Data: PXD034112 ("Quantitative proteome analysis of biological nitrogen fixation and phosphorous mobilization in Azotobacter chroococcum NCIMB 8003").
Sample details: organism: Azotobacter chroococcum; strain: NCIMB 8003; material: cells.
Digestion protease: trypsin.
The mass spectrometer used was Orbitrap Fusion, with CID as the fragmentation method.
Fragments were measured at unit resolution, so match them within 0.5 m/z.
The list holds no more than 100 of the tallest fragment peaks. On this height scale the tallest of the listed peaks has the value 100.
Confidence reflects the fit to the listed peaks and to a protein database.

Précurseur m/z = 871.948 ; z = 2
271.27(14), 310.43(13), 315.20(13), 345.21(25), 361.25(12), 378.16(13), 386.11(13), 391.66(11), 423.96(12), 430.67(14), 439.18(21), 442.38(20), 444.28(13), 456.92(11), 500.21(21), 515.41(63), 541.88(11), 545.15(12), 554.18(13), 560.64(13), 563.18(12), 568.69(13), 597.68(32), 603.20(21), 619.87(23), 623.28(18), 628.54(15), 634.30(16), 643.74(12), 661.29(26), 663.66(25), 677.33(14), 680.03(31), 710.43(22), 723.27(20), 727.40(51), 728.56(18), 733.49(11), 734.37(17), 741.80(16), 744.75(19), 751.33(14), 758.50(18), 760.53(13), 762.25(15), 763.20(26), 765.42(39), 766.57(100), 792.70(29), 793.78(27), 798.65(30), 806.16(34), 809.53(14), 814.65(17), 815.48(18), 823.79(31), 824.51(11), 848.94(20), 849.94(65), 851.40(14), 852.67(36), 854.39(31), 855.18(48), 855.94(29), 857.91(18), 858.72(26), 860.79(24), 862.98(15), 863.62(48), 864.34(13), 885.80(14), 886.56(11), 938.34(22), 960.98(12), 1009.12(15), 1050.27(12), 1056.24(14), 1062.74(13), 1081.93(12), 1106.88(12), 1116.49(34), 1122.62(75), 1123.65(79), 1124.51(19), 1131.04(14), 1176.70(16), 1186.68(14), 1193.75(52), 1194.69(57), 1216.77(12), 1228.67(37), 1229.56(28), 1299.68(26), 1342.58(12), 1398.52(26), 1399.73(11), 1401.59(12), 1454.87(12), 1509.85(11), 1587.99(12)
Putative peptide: AFAEMAGGNEHLAVAVR
ID confidence: 99%
Chemical formula: C75H119N23O23S
Theoretical neutral mass: 1741.8570 Da
Intensity explained: 21%
Bond coverage: 8 of 16
Order taken from the database: A1-A3, E4-M5, G7-E10, A15-R17
Labelled peaks: 345.21 y3, 444.28 y4, 515.41 y5, 628.54 y6, 765.42 y7, 1122.62 y11, 1193.75 y12, 597.68 y12^2, 727.40 y14^2, 1228.67 b12, 1299.68 b13, 1176.70 y12-NH3, 862.98 parent-H2O^2, 1229.56 b12 M+1